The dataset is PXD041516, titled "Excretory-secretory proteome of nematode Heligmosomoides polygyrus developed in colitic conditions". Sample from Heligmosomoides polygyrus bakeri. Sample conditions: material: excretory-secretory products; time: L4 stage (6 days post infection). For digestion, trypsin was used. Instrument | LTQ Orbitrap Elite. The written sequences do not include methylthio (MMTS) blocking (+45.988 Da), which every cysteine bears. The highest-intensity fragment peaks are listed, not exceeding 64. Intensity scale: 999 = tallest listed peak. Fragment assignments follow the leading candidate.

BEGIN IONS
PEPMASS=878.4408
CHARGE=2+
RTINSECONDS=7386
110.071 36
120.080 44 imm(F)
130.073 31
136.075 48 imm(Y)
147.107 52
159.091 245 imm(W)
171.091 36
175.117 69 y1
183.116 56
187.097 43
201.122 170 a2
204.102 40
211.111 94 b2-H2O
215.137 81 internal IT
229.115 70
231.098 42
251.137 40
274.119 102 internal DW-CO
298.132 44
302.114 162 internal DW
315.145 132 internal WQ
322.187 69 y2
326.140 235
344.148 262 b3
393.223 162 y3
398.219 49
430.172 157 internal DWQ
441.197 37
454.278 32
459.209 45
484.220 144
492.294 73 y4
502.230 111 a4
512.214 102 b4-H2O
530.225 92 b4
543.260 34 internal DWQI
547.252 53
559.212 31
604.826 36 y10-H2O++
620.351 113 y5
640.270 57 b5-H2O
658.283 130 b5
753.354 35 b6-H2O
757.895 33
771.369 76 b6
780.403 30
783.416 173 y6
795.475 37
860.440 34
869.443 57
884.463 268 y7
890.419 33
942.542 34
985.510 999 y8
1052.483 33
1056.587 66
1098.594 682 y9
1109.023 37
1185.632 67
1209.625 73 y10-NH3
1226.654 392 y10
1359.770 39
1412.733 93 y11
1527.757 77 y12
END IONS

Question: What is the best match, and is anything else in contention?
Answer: EVDWQITTYQVAFR
Confidence: 0.99

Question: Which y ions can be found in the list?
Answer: y1, y2, y3, y4, y5, y6, y7, y8, y9, y10, y11 and y12.

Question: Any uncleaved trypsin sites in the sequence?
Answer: Missed cleavages: none.